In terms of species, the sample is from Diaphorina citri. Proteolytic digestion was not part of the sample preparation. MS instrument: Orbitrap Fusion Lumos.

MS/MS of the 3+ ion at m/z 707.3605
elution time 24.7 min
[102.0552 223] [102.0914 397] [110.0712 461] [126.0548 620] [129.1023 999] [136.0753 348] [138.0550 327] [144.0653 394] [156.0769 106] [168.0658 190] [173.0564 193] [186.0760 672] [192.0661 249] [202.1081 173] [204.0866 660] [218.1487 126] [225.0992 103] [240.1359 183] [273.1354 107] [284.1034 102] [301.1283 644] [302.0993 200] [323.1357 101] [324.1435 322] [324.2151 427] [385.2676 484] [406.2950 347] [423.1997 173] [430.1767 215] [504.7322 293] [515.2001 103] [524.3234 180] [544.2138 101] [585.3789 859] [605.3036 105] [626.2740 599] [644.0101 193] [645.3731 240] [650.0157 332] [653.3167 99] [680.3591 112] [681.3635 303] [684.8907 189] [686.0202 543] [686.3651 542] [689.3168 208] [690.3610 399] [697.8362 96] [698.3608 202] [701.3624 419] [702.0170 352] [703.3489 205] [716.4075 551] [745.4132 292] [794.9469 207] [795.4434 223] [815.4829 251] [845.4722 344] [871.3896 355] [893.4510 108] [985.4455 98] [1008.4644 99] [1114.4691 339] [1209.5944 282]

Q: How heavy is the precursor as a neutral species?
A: The m/z less the proton mass (1.00728), all multiplied by 3, is 2119.060 Da.

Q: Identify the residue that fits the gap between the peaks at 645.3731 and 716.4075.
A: The peaks are 71.0344 apart, matching alanine (A) with residue mass 71.0371.

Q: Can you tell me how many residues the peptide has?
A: 20 residues in total.

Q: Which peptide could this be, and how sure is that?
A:
  GDEETVKKAM[Oxidation]EAVANQGKAK	almost certain, 99%

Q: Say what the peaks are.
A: 218.1487 = y2, 645.3731 = y6, 716.4075 = y7, 815.4829 = y8, 681.3635 = y13 2+, 745.4132 = y14 2+, 794.9469 = y15 2+, 845.4722 = y16 2+, 650.0157 = y18 3+, 173.0564 = b2, 302.0993 = b3, 129.1023 = y1-H2O, 701.3624 = parent-H2O 3+, 102.0552 = immonium E, 795.4434 = y15 2+ isotope